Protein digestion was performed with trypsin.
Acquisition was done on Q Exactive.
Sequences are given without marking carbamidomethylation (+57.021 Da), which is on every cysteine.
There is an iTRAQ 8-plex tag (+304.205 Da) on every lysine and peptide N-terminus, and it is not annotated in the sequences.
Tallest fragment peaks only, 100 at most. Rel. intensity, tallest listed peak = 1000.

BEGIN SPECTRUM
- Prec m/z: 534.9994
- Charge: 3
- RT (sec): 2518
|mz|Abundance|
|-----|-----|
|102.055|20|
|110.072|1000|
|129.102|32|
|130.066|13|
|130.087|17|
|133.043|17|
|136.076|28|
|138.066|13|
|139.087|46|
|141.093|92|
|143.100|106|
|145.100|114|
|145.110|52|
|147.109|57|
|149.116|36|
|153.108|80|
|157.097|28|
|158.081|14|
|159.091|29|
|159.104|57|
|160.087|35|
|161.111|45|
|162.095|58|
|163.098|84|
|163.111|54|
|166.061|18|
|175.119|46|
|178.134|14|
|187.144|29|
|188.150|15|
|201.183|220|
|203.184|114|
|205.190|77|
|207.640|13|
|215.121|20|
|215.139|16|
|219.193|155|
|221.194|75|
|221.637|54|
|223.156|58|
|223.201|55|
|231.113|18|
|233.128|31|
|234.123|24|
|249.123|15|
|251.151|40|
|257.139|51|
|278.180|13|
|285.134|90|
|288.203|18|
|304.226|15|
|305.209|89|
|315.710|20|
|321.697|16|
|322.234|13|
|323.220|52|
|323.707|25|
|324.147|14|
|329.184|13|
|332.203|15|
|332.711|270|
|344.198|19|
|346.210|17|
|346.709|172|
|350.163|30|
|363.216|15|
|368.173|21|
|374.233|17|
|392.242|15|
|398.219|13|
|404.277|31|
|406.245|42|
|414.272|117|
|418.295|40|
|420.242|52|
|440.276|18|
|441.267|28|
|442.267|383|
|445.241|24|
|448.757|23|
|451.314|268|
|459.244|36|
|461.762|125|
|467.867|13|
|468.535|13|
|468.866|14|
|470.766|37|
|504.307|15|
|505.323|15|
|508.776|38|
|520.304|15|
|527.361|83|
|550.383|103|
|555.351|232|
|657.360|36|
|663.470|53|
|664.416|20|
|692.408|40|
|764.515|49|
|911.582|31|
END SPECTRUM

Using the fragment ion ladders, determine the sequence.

The 3+ precursor at m/z 534.9994 corresponds to a neutral mass of 1601.976 Da.

Beginning at water plus a proton (19.018), read the y ions from the C-terminus:
y1 451.314: +432.296 = K(+304.21)
y2 550.383: +99.069 = V
y3 663.470: +113.087 = L/I
y4 764.515: +101.045 = T
y5 911.582: +147.067 = F
End of the y ladder to MH+: 691.40 = a stretch that the mass alone does not identify

For the b series, read from the N-terminus and start from a proton (1.007):
b1 442.267: +441.260 = H with the terminal +304.21
b2 555.351: +113.084 = L/I
b3 692.408: +137.057 = H

Spectrum assigned to HLHFTLVK (calc. 1601.987 Da). These steps cannot tell L from I.

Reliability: firm, 99%
Assignments: y1 451.314, y2 550.383, y3 663.470, y4 764.515, y5 911.582, b1 442.267, b1^2 221.637, b2 555.351, b2^2 278.180, b3 692.408, b3^2 346.709, b4^2 420.242, b5^2 470.766, b5-18^2 461.762, a1 414.272, a2 527.361, a3 664.416, TL-28 internal 187.144, TL internal 215.139, LH-28 internal 223.156, FT-18 internal 231.113, FT internal 249.123, LH internal 251.151, HF-28 internal 257.139, HF internal 285.134, LHF internal 398.219, imm(H) 110.072, tag ion 305.209